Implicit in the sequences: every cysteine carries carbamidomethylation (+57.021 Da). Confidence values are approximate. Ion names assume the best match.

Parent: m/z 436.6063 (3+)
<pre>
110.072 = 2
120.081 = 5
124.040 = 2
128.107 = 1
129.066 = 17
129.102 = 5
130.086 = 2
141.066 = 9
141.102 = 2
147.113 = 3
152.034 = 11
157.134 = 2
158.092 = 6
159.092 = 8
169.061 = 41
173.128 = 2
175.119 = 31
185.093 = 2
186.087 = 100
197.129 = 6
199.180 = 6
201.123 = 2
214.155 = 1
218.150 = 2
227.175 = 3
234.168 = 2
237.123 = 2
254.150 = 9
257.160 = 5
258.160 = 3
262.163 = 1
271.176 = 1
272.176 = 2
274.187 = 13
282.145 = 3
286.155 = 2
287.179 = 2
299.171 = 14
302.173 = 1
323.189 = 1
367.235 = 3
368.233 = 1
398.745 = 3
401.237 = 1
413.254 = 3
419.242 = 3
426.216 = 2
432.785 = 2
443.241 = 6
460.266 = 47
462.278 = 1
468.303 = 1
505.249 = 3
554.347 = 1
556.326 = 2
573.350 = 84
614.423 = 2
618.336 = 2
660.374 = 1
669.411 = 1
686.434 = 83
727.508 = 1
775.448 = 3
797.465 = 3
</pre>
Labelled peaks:
y1+	147.113
y2+	218.150
y6+	614.423
y7+	727.508
y8++	432.785
y9++	468.303
y11++	554.347
b2+	201.123
b3+	302.173
y1-H2O+	129.102
y1-NH3+	130.086
a2+	173.128
imm(H)	110.072
Peptide: VTTAAHLALLVAK
Conf.: highly likely, 90%
Other candidates: none found
Chemical formula: C60H106N16O16
Calculated monoisotopic mass: 1306.7973 Da
Order taken from the database: V1-T2, A8-V11

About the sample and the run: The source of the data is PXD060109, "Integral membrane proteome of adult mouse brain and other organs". Source species: Mus musculus. Sample conditions: genotype: wild type; material: forebrain; extract: integral membrane fraction (carbonate-extracted); time: adult. Digestion protease: trypsin.